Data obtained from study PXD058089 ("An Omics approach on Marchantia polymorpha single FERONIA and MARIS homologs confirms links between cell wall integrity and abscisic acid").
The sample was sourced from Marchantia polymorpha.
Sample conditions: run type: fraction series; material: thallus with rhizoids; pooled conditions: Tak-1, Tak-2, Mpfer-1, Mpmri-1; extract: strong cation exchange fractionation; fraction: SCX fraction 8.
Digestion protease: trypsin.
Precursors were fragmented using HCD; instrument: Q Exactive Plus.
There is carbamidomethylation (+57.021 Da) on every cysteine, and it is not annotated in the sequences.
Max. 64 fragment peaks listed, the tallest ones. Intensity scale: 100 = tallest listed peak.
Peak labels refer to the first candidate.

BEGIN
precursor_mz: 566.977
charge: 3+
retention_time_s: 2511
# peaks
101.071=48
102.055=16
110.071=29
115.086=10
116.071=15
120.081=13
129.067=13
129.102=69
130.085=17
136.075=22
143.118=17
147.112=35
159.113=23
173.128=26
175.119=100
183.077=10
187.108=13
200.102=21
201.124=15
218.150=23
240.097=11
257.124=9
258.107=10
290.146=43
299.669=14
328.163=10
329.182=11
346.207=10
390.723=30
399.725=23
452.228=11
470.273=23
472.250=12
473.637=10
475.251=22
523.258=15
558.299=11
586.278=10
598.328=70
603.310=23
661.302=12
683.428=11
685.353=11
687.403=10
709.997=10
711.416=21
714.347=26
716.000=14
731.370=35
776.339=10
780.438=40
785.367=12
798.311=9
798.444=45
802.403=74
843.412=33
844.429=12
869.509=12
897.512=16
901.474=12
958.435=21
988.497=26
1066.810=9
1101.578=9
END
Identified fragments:
- imm(Q), 101.071
- imm(E), 102.055
- y1-H2O, 129.102
- y1-NH3, 130.085
- y1, 147.112
- internal SV-CO, 159.113
- internal SV, 187.108
- internal AQ, 200.102
- y2-NH3, 201.124
- y2, 218.150
- internal EQ-H2O, 240.097
- internal QQ, 257.124
- internal EQ, 258.107
- b5²⁺, 299.669
- internal AQQ, 328.163
- y3-NH3, 329.182
- y3, 346.207
- b7-H2O²⁺, 390.723
- b7²⁺, 399.725
- b4, 470.273
- y4, 475.251
- y5-NH3, 586.278
- b5, 598.328
- y5, 603.310
- b6, 711.416
- y6-NH3, 714.347
- y6, 731.370
- b7-H2O, 780.438
- y7-NH3, 785.367
- b7, 798.444
- y7, 802.403
- b8, 897.512
- y8, 901.474
- y9, 988.497
- y10, 1101.578
Hits:
- ARLEQISVAQQEQAK - 0.99
Mods: none
Explained intensity: 62%
Cleavages seen: 11 of 14
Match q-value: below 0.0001
Neutral mass: 1697.909 Da
Order taken from the database: A1-E4